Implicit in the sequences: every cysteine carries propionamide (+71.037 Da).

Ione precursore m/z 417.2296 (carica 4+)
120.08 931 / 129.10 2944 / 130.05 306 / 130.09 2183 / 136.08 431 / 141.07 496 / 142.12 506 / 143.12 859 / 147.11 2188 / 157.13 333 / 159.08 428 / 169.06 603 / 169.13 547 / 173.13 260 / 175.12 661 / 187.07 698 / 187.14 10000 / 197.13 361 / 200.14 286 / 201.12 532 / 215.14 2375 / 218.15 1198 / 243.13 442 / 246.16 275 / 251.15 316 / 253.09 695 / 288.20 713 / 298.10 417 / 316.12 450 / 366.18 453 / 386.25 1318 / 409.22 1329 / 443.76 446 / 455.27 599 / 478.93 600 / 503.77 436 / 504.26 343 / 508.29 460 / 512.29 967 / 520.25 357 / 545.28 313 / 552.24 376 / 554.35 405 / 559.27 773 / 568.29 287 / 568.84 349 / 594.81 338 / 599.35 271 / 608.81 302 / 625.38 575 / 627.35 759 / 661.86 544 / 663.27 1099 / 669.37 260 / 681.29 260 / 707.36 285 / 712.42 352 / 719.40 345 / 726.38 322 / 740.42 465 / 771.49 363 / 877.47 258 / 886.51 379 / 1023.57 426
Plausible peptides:
1) TLEGELHDLRGQVAK (prob. 99%)
Modifications: none
Elemental formula: C71H120N22O24
Calculated monoisotopic mass: 1664.8846 Da
Precursor mass error: +2.8 ppm
Backbone bonds with an ion: 7 of 14
Species: Homo sapiens
Residues whose order the peaks leave open: T1-L2, G4-L6, L9-V13
Annotated peaks: [(187.14, "a2"), (129.10, "y1-H2O"), (215.14, "b2"), (147.11, "y1"), (130.09, "y1-NH3"), (386.25, "y7++"), (218.15, "y2"), (512.29, "y9++"), (187.07, "internal-EG"), (253.09, "internal-HD"), (169.06, "internal-EG-H2O"), (455.27, "internal-LRGQ"), (661.86, "y12++"), (201.12, "y2-NH3"), (366.18, "internal-LHD"), (316.12, "internal-EGE"), (443.76, "y8++"), (243.13, "internal-LE"), (159.08, "internal-EG-CO"), (1023.57, "y9"), (298.10, "internal-EGE-H2O"), (886.51, "y8"), (771.49, "y7"), (197.13, "b2-H2O"), (251.15, "internal-LH"), (200.14, "y2-H2O")]

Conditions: Sample source (organism): Homo sapiens. Sample conditions: material: primary hepatic stellate cells; treatment: vehicle (PBS); time: 1 h; extract: anti-His tag co-immunoprecipitation. Protein cleavage by trypsin. Spectra were acquired by HCD fragmentation; the instrument was Orbitrap Fusion.